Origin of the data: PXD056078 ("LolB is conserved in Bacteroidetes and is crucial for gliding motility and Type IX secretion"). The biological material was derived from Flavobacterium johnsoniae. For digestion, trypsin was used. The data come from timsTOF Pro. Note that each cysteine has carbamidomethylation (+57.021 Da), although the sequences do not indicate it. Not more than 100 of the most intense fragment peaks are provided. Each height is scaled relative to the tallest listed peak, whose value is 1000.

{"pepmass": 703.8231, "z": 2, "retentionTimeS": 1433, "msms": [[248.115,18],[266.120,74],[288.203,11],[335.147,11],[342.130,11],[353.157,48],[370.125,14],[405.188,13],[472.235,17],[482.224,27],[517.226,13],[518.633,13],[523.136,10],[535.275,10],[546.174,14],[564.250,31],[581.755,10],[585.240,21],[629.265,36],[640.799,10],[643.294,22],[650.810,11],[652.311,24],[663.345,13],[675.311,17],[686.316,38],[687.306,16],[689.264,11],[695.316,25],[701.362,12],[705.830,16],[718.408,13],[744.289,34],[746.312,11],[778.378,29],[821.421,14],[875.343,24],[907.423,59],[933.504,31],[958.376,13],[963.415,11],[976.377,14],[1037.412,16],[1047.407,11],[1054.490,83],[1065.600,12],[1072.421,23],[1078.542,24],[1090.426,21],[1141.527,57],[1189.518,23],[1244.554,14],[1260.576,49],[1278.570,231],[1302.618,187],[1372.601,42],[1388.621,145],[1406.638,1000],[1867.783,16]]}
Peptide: GAHSFEDMTNVAK 99%
Mods: none; Elemental formula: C59H91N17O21S; Calculated monoisotopic mass: 1405.6296 Da; Error: +1.4 ppm; Matched intensity: 68%; Cleavages seen: 11 of 12; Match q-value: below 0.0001; Measured neutral mass: 1405.632 Da; Residues whose order the peaks leave open: A12-K13
Peak identities:
mz,ion
248.115,b3-H2O
266.120,b3
335.147,b4-H2O
353.157,b4
482.224,b5-H2O
629.265,b6
663.345,y6
675.311,y12 2+
695.316,p-NH3 2+
744.289,b7
778.378,y7
875.343,b8
907.423,y8
958.376,b9-H2O
976.377,b9
1054.490,y9
1072.421,b10-H2O
1090.426,b10
1141.527,y10
1189.518,b11
1260.576,y11-H2O
1278.570,y11
1406.638,p